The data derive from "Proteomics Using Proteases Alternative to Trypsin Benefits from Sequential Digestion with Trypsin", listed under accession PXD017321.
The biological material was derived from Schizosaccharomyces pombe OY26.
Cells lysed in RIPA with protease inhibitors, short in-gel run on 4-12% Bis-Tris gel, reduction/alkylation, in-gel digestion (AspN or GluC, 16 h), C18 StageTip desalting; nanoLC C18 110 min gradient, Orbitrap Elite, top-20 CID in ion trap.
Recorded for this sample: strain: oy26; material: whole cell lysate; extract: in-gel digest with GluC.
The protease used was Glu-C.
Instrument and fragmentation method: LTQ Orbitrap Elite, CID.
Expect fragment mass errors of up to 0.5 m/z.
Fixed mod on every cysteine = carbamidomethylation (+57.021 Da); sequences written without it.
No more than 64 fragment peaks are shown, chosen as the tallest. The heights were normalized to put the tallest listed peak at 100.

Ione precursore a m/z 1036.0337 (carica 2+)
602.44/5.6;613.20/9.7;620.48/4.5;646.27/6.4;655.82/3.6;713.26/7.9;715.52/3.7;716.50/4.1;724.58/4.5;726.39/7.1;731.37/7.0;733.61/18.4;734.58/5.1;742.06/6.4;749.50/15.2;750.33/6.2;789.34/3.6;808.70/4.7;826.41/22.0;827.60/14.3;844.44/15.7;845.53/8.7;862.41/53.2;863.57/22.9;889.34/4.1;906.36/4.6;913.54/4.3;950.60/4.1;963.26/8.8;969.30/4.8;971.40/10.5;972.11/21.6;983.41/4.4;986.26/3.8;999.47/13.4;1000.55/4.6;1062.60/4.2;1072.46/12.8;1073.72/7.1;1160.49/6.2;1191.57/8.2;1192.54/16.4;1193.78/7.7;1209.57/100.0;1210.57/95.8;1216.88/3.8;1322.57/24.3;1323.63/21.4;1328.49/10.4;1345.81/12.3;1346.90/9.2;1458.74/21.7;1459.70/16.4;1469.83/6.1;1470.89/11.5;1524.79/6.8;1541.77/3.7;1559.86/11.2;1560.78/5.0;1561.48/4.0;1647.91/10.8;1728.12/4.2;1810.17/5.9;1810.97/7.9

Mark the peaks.
y5	613.20
y6	726.39
y9	999.47
y11	1209.57
y12	1322.57
y13	1469.83
y18^2	971.40
b7	749.50
b8	862.41
b10	1072.46
b13	1345.81
b14	1458.74
b15	1559.86
y11-18	1191.57
y11-17	1192.54
b7-18	731.37
b8-18	844.44
b15-18	1541.77
b7 isotope	750.33
b8-18 isotope	845.53
b8 isotope	863.57
y9 isotope	1000.55
y11 isotope	1210.57
y12 isotope	1323.63
b13 isotope	1346.90
b14 isotope	1459.70
b15 isotope	1560.78

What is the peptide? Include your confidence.
(ac)-SSKSGLFLPLSSVITSYNE
Certainty: 0.99
Close rivals: none